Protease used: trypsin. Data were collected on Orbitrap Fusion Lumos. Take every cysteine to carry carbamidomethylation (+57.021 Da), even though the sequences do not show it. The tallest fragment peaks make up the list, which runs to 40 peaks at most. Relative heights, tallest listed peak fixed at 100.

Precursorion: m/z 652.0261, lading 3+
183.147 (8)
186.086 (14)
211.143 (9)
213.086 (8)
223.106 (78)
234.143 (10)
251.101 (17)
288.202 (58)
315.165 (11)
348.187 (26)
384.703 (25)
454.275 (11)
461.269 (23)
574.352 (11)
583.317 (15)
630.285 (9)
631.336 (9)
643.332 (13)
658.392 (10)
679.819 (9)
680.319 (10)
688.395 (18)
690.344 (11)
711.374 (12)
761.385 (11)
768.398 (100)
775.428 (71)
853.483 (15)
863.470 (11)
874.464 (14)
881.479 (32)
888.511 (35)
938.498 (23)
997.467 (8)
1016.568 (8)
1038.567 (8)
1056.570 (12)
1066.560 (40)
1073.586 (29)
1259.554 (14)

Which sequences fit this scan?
{"RPTVEQGLGQLSNLLNSK": "secure"}

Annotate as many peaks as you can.
- 768.40: b7
- 775.43: y7
- 1066.56: b10
- 888.51: y8
- 881.48: b8
- 1073.59: y10
- 348.19: y3
- 384.70: b7++
- 938.50: b9
- 461.27: y4
- 688.40: y6
- 583.32: b5
- 853.48: a8
- 186.09: int. QG
- 711.37: b6
- 1056.57: y10-NH3
- 315.17: int. LSN
- 574.35: y5
- 454.28: b4
- 863.47: b8-H2O
- 234.14: y2
- 1016.57: y9
- 1038.57: a10

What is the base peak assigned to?
The ion at m/z 768.398 is b7, corresponding to the first 7 residues (RPTVEQG), charge 1+.

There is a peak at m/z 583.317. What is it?
The peak at m/z 583.317 is the ion b5, which here means the first 5 residues (RPTVE), charge 1+.